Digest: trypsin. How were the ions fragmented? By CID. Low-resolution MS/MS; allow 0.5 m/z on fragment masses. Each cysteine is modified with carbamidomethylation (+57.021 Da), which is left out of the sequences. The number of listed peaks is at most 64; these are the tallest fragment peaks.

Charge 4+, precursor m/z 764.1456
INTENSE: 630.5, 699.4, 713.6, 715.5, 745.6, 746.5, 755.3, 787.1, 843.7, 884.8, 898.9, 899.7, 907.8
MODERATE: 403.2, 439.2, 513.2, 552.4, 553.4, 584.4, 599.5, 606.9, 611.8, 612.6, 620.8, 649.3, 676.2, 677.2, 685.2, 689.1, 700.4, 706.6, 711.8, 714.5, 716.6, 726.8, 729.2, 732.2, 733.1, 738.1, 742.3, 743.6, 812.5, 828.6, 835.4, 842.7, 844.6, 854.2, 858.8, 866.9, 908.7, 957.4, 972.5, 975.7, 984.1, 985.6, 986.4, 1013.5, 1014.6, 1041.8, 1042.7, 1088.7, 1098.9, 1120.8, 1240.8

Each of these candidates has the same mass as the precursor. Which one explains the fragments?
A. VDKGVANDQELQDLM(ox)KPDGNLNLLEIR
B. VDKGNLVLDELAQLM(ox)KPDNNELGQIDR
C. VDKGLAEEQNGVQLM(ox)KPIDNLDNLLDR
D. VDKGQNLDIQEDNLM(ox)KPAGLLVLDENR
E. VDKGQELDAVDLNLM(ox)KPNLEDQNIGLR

C fits best. Matching b and y ions: 6 for A, 11 for B, 25 for C, 14 for D and 6 for E.

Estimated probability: 0.99
Fragment assignments:
ion	m/z
y3	403.2
y5	630.5
y6	745.6
y8	972.5
y13 2+	787.1
y14 2+	843.7
y15 2+	907.8
y16 2+	957.4
b6	584.4
b7	713.6
b8	842.7
b12	1240.8
b13 2+	685.2
b18 2+	984.1
b19 2+	1041.8
b20 2+	1098.9
b7 13C	714.5
y6 13C	746.5